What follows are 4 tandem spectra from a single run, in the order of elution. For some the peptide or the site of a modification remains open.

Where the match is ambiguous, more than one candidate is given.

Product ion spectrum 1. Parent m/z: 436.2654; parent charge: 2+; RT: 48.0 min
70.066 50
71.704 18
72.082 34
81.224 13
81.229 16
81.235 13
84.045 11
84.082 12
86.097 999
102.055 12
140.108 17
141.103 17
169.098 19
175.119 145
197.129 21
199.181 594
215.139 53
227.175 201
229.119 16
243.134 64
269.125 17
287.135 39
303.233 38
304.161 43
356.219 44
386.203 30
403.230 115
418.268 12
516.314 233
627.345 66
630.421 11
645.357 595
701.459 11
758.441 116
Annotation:
| m/z | ion |
|---|---|
| 86.097 | imm. L/I |
| 645.357 | y5 |
| 199.181 | a2 |
| 516.314 | y4 |
| 227.175 | b2 |
| 175.119 | y1 |
| 758.441 | y6 |
| 403.230 | y3 |
| 627.345 | y5-H2O |
| 243.134 | internal-LE |
| 215.139 | internal-LE-CO |
| 356.219 | b3 |
| 304.161 | y2 |
| 287.135 | y2-NH3 |
| 72.082 | imm. V |
| 386.203 | y3-NH3 |
| 229.119 | internal-VE |
| 102.055 | imm. E |
| 84.045 | imm. E-H2O |
Potential peptides:
1) LLEIVER - 95%

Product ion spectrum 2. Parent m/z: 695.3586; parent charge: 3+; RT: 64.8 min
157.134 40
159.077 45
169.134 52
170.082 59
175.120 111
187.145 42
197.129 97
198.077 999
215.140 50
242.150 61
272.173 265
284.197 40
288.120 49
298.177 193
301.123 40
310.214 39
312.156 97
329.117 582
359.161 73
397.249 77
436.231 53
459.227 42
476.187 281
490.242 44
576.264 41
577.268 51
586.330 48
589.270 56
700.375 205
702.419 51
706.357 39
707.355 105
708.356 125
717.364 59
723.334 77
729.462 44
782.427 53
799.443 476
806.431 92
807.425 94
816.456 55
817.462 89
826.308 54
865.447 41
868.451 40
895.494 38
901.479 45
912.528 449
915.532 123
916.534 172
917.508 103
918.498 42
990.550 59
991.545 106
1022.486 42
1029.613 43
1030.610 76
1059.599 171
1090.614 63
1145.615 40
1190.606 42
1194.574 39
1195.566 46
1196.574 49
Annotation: -
Potential peptides: unknown

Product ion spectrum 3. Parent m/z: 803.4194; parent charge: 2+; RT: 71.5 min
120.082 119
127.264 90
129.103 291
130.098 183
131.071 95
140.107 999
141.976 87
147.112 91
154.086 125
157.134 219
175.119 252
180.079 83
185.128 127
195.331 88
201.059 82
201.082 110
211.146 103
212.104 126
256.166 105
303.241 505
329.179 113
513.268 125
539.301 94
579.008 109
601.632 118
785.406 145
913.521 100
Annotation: -
Potential peptides: not identified

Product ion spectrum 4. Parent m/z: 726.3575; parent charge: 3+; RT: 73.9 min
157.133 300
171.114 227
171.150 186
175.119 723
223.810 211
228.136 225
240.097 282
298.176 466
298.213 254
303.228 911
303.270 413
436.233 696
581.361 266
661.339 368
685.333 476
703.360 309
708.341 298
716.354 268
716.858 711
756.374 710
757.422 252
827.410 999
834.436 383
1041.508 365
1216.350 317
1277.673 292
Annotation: -
Potential peptides: no confident match

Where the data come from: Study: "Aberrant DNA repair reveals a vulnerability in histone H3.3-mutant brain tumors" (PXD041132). The specimen is from Homo sapiens. Sample details: strain: U2OS; material: cells (histone gel bands from total extract). The proteins underwent trypsin digestion. Instrument: Q Exactive HF, HCD.